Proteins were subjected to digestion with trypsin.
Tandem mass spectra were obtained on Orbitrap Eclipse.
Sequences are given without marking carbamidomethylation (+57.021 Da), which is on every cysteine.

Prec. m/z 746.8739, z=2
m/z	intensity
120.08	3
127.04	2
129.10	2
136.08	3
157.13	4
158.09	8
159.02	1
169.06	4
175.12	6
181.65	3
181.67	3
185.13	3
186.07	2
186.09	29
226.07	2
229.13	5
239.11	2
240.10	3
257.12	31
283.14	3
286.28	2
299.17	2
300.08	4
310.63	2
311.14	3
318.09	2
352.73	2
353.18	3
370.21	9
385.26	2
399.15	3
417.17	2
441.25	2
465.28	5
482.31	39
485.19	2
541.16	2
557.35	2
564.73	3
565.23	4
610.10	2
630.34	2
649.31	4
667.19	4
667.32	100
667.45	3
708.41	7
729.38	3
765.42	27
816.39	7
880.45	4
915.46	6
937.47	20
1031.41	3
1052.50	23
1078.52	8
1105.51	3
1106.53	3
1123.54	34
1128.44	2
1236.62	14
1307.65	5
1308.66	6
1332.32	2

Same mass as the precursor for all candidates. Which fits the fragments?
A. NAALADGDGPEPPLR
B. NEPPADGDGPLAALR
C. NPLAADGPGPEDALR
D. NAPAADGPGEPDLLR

(A)
Matched b and y ions: 13 for A, 1 for B, 1 for C and 4 for D.

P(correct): 99%
Fragment assignments: 175.12 [y1] | 482.31 [y4] | 708.41 [y6] | 765.42 [y7] | 880.45 [y8] | 937.47 [y9] | 1052.50 [y10] | 1123.54 [y11] | 1236.62 [y12] | 1307.65 [y13] | 186.09 [b2] | 257.12 [b3] | 370.21 [b4] | 465.28 [y4-NH3] | 169.06 [b2-NH3] | 239.11 [b3-H2O] | 240.10 [b3-NH3] | 353.18 [b4-NH3] | 158.09 [a2] | 229.13 [a3] | 157.13 [internal AL-CO] | 185.13 [internal AL] | 399.15 [internal DGPE] | 1308.66 [y13 isotope]